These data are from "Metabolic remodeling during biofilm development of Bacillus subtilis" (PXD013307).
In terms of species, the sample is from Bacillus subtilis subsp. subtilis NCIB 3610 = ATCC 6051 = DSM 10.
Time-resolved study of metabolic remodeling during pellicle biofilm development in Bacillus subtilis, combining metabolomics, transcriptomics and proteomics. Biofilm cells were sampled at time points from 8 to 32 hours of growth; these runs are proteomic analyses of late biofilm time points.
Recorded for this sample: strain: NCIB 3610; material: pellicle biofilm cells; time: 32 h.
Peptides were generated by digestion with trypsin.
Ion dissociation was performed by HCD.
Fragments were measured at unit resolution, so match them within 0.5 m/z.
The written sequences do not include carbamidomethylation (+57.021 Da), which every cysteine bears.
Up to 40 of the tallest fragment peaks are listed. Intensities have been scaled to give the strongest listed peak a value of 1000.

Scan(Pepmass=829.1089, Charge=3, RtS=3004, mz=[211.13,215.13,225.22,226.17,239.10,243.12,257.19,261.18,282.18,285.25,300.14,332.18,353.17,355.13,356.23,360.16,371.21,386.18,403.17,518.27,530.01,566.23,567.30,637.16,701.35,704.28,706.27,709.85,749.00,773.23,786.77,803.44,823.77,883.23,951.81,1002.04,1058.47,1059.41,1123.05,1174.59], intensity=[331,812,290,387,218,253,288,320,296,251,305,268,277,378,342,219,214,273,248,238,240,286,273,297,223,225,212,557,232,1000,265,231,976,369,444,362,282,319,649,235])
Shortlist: {"ELGALTHFAKPFDIDEIRDAVK": "fairly high"}
Elemental formula: C113H177N29O34; Theoretical neutral mass: 2484.3013 Da; Bonds covered: 7 of 21; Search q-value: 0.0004; Taxon: Bacillus subtilis; Precursor neutral mass: 2484.305 Da
Identified fragments: 773.23 y13^2, 215.13 a2, 709.85 y12^2, 300.14 b3, 282.18 b3-H2O, 225.22 b2-H2O, 1058.47 y9 or y18^2, 353.17 b4-H2O, 243.12 b2, 530.01 y9^2, 704.28 b7-H2O, 701.35 y6, 371.21 b4